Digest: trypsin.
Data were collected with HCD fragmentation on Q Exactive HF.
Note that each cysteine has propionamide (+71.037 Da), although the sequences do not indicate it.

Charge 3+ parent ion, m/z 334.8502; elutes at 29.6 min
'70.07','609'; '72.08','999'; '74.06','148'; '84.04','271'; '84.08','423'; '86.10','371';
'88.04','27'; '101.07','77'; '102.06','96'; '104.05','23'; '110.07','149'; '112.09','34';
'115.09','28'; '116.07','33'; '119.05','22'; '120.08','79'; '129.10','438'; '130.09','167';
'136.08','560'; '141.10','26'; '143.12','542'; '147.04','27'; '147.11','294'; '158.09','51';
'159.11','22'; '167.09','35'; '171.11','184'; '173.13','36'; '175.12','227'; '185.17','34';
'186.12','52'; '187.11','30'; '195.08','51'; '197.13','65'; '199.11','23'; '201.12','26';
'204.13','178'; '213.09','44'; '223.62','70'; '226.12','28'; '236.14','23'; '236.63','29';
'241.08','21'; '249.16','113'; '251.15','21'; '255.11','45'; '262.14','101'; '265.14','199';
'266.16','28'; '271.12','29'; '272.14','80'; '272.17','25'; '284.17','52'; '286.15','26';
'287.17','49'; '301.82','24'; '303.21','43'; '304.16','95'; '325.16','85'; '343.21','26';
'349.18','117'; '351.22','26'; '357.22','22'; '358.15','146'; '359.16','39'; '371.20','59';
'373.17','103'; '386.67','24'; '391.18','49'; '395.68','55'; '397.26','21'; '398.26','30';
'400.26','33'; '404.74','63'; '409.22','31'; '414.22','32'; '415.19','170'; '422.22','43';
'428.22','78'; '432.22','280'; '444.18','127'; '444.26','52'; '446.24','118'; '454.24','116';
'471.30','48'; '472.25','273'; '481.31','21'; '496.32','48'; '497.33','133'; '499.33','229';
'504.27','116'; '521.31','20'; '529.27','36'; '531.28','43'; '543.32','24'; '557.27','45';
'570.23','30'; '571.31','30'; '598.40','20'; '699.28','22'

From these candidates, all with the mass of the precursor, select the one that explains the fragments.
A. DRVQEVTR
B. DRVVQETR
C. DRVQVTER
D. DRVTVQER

Answer D: DRVTVQER. Matched b and y ions per candidate: 4 for A, 4 for B, 5 for C and 9 for D.

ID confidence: very strong, 99%
Assigned peaks: V immonium 72.08 | T immonium 74.06 | E-H2O immonium 84.04 | a1 88.04 | Q immonium 101.07 | E immonium 102.06 | R-NH3 immonium 112.09 | y1-NH3 158.09 | y1 175.12 | b4^2 236.63 | b2-NH3 255.11 | b2 272.14 | y2-H2O 286.15 | y2 304.16 | a3 343.21 | internal RVT 357.22 | b3 371.20 | y3-H2O 414.22 | y3-NH3 415.19 | y3 432.22 | y7^2 444.26 | b4-H2O 454.24 | b4 472.25 | y4 531.28